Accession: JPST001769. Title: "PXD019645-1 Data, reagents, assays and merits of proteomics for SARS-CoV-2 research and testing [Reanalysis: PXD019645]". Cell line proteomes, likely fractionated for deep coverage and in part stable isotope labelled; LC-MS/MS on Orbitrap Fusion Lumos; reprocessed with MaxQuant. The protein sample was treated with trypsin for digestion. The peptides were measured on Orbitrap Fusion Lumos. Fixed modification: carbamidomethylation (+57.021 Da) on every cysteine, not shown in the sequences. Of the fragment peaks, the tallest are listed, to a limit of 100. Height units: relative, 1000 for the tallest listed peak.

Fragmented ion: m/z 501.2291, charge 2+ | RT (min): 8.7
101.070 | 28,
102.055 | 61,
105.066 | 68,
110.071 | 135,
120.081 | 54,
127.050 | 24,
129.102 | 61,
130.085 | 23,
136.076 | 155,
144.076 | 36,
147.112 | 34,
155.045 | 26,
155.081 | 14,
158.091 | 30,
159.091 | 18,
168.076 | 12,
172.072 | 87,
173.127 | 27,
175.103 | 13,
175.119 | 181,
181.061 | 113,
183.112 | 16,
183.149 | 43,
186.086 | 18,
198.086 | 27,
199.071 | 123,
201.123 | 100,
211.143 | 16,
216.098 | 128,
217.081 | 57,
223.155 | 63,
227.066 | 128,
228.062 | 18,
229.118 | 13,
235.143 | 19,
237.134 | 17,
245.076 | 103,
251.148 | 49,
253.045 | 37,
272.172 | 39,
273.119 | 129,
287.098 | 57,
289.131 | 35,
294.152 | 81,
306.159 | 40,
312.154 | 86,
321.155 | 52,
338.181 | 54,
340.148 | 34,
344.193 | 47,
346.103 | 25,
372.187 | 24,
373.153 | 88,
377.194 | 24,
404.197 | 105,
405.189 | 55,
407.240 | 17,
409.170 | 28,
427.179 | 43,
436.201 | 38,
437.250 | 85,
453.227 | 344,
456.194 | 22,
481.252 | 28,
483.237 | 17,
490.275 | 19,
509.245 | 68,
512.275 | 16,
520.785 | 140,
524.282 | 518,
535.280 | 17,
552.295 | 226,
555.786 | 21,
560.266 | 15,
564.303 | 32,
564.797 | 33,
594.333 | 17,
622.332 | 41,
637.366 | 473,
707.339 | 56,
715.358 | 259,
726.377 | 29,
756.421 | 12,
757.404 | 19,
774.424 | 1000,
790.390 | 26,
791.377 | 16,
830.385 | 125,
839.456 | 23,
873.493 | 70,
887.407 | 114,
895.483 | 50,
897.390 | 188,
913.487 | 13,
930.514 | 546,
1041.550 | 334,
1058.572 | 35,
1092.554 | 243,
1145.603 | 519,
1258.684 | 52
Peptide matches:
1. NGDYVFMR (confident)
Formula: C44H64N12O13S
Theoretical neutral mass: 1000.4437 Da
Mass error: -0.0 ppm
Explained intensity: 20%
Bond coverage: 7 of 7
Neutral mass: 1000.444 Da
Residues whose order the peaks leave open: none
Assigned peaks: 175.12 -> y1 | 306.16 -> y2 | 453.23 -> y3 | 552.30 -> y4 | 715.36 -> y5 | 830.39 -> y6 | 887.41 -> y7 | 172.07 -> b2 | 287.10 -> b3 | 158.09 -> y1-NH3 | 289.13 -> y2-NH3 | 436.20 -> y3-NH3 | 155.05 -> b2-NH3 | 144.08 -> a2 | 120.08 -> imm(F) | 136.08 -> imm(Y)
Likely also present: EDISQGVHISVYR [z=3] - 245.08 -> b2 | 338.18 -> y2 | 437.25 -> y3 | 524.28 -> y4 | 637.37 -> y5 | 774.42 -> y6 | 873.49 -> y7 | 930.51 -> y8 | 1058.57 -> y9 | 1145.60 -> y10 | 1258.68 -> y11